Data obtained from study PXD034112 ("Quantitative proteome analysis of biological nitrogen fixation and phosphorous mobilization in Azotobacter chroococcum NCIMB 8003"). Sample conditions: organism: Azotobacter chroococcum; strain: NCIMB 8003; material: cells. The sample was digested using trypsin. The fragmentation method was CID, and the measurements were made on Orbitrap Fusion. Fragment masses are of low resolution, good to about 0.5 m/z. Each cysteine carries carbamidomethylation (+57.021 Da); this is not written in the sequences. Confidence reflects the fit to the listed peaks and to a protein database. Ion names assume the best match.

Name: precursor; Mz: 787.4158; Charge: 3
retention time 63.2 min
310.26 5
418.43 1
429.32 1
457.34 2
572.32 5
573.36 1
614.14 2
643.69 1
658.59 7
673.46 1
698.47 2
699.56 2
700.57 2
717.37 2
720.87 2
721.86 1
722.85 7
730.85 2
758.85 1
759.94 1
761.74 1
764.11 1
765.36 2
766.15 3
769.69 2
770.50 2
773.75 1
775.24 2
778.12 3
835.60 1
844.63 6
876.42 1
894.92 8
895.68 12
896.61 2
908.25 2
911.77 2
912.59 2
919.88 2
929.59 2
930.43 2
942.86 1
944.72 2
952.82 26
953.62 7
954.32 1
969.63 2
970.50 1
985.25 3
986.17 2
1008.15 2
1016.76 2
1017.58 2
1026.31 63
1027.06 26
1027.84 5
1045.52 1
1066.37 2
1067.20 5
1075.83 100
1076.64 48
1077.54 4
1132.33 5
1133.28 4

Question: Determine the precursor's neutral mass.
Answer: 2359.226 Da, calculated as (m/z − 1.00728) × 3.

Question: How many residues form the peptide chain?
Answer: It contains 21 residues.

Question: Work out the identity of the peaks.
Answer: y12(2+) 658.59, y16(2+) 894.92, y17(2+) 952.82, y18(2+) 1026.31, y19(2+) 1075.83, y20(2+) 1132.33, b3 310.26, b4 457.34, b5 572.32, b5 iso1 573.36

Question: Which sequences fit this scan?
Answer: PIVFDTDEQPRAETTLEALSK 99%

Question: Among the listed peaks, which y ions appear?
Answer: y12, y16, y17, y18, y19 and y20.

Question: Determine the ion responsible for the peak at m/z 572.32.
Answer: m/z: 572.32 | Ion: b5 | Description: the first 5 residues (PIVFD), charge 1+